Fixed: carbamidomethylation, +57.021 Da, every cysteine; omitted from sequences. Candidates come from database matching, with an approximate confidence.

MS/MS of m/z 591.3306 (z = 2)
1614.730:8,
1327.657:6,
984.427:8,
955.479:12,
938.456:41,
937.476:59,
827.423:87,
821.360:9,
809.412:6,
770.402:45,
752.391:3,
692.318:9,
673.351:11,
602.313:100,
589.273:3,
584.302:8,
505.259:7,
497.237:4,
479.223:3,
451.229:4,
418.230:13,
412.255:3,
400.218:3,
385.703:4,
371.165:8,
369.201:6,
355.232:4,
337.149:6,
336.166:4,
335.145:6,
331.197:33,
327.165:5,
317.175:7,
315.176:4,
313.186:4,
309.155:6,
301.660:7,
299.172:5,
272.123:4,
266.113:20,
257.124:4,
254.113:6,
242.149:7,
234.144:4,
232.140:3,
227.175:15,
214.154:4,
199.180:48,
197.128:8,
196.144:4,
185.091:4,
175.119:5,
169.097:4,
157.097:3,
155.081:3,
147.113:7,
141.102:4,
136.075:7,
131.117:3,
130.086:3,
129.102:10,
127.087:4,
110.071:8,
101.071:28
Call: LLQGPAPSSPSK
Confidence: secure, 99%
Mods: none; Elemental formula: C52H88N14O17; Precursor error: +1.2 ppm; Share of listed intensity explained: 77%; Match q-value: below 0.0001; Protein match: PGC-1 and ERR-induced regulator in muscle protein 1 (Perm1, Q149B8); Measured neutral mass: 1180.647 Da
Annotation: imm Q (101.071); internal-GP-CO (127.087); y1-H2O (129.102); y1-NH3 (130.086); internal-PA-CO (141.102); y1 (147.113); internal-GP (155.081); internal-PS-CO (157.097); internal-PA (169.097); internal-PS (185.091); a2 (199.180); b2 (227.175); y2 (234.144); internal-PSS-H2O (254.113); internal-PSS (272.123); internal-LQG (299.172); y6++ (301.660); y3-H2O (313.186); y3 (331.197); b3 (355.232); y8++ (385.703); y4-H2O (400.218); b4 (412.255); y4 (418.230); y5 (505.259); y6-H2O (584.302); y6 (602.313); y7 (673.351); y8-H2O (752.391); y8 (770.402); y9-H2O (809.412); y9 (827.423); y10-H2O (937.476); y10-NH3 (938.456); y10 (955.479)
Likely co-fragmented peptide: QIDQNWYEGEHHGR, 3+, precursor 590.26. Ions: y1 (175.119); y2 (232.140); b2 (242.149); y3 (369.201); y6 (692.318); y7 (821.360); y8 (984.427)

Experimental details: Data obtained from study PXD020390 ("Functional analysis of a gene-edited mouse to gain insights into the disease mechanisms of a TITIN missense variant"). Organism(s): Mus musculus. The study characterises a CRISPR-edited mouse carrying the titin A178D missense variant, which is linked to non-compaction and dilated cardiomyopathy, to find the disease mechanism. Unsupervised proteomics compared hearts from wild-type and homozygous A178D littermates, with the myofilament and cytoplasmic protein fractions analysed separately. The sample: material: heart. Enzymatic digestion was performed using trypsin. Which instrument? Q Exactive.